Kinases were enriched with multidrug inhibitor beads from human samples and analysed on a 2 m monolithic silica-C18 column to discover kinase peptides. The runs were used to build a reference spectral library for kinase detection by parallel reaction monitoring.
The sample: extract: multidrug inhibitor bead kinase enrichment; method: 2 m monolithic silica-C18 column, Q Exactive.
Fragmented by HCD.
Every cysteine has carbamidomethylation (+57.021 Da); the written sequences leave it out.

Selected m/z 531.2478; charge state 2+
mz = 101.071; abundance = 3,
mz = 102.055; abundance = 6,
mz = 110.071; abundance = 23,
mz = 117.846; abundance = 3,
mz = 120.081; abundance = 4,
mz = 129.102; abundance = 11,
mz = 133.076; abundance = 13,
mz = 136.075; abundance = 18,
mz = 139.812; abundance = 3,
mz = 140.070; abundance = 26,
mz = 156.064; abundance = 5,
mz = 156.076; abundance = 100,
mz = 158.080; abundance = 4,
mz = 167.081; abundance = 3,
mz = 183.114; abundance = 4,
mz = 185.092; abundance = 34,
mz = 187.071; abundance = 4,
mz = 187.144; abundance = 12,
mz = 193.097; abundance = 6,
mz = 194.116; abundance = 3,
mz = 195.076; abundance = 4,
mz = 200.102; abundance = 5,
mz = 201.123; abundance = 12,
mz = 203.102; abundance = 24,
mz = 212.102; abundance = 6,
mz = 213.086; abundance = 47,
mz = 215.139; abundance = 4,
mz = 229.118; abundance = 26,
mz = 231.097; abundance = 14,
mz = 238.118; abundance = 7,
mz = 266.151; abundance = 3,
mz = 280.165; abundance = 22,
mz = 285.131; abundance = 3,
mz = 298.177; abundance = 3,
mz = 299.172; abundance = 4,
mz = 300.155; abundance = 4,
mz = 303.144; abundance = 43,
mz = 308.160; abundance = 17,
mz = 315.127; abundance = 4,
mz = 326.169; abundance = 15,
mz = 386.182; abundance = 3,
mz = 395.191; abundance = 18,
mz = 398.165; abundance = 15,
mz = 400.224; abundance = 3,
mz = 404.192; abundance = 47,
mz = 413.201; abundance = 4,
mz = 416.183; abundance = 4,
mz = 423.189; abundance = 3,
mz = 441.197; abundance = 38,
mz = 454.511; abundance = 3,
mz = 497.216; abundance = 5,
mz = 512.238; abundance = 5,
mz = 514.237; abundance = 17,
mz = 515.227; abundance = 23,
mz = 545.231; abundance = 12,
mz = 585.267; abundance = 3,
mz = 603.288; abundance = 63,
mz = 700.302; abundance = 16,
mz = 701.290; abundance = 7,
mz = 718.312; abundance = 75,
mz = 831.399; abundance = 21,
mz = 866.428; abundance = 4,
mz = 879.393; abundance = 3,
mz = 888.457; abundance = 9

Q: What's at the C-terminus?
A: It is histidine (H).

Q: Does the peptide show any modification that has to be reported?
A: No, none to report.

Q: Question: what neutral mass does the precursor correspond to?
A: 1060.481 Da, where the mass equals 2 times (m/z − 1.00728).

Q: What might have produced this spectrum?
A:
1. ETLDAQTFH | 0.99

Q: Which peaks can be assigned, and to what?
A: y1 = 156.076, y2 = 303.144, y3 = 404.192, y5 = 603.288, y6 = 718.312, y7 = 831.399, b2 = 231.097, y2-H2O = 285.131, y3-H2O = 386.182, y4-H2O = 514.237, y4-NH3 = 515.227, y6-H2O = 700.302, y6-NH3 = 701.290, b2-H2O = 213.086, b3-H2O = 326.169, b4-H2O = 441.197, b5-H2O = 512.238, a1 = 102.055, a2 = 203.102, int(DA) = 187.071, int(TL-CO) = 187.144, int(AQ) = 200.102, int(LD-CO) = 201.123, int(TL) = 215.139, int(LD) = 229.118, int(LDA) = 300.155, int(DAQ) = 315.127, immonium Q = 101.071, immonium H = 110.071, immonium F = 120.081

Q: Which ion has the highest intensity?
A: That peak, m/z 156.076, is y1: the last residue (H), charge 1+.

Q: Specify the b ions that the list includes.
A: b2.

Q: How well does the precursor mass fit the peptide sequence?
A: Computed m/z 531.2485, giving -1.4 ppm error.

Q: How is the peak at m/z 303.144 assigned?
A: You are looking at y2 at m/z 303.144, which corresponds to the last 2 residues (FH), charge 1+.